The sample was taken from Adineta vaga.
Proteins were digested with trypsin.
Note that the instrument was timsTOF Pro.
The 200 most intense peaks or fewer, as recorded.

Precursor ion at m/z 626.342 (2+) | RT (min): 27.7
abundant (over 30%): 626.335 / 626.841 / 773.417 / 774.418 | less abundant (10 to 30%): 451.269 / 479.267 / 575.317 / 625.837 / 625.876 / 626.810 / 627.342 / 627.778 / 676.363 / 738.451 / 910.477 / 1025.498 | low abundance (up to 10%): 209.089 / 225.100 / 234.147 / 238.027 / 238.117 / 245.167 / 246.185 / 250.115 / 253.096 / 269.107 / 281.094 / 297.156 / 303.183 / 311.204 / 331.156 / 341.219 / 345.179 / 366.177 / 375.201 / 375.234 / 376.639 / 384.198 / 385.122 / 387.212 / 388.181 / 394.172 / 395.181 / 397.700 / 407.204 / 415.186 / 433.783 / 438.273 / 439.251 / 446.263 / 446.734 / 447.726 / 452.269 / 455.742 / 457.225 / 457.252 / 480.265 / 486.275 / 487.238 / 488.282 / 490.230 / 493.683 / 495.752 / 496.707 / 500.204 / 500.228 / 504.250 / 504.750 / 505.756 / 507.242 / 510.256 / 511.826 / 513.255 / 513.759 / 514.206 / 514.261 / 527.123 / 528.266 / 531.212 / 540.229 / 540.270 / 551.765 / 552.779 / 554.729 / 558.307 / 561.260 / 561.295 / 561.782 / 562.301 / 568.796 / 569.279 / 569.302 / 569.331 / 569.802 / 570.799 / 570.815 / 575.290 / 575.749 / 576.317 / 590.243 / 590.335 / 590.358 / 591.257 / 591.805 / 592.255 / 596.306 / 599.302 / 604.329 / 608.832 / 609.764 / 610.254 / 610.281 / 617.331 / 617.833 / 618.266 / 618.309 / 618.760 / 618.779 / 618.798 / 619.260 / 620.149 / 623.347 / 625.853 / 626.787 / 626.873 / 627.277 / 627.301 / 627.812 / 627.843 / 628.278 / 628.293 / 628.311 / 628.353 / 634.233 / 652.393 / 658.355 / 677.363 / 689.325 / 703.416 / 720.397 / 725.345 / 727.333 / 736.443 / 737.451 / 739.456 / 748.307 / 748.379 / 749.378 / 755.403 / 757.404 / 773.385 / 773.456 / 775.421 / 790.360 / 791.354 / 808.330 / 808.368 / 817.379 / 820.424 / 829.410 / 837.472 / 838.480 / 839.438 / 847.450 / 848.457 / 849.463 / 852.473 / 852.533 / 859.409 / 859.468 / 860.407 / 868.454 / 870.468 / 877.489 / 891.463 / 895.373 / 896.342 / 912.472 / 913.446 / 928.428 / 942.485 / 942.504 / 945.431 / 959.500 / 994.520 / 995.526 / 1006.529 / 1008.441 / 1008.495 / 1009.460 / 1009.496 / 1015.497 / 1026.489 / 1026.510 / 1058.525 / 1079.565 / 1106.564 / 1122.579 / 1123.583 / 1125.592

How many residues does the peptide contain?
Residues: 11.

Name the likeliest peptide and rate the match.
1) ILDHPTSLEAR [0.99]

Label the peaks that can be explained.
  773.42 y7
  774.42 y7 isotope
  1025.50 y9
  451.27 a4
  676.36 y6
  910.48 y8
  479.27 b4
  575.32 y5
  775.42 y7 2nd isotope
  452.27 a4 isotope
  455.74 y8 2+
  569.80 y10 2+
  513.26 y9 2+
  617.83 precursor-NH3 2+
  1008.50 y9-NH3
  1009.50 y9-NH3 isotope
  677.36 y6 isotope
  617.33 precursor-H2O 2+
  366.18 LDH internal
  504.25 y9-H2O 2+
  514.26 y9 2+ 2nd isotope
  446.73 y8-H2O 2+
  513.76 y9 2+ isotope
  576.32 y5 isotope
  225.10 DH-CO internal
  755.40 y7-H2O
  253.10 DH internal
  375.20 y3
  528.27 PTSLE internal
  488.28 y4
  599.30 PTSLEA internal
  558.31 b5-H2O
  387.21 y7 2+
  877.49 b8
  1006.53 b9
  859.47 b8-H2O
  504.75 y9-H2O 2+ isotope
  658.36 y6-H2O
  439.25 b8 2+

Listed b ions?
b4, b8 and b9.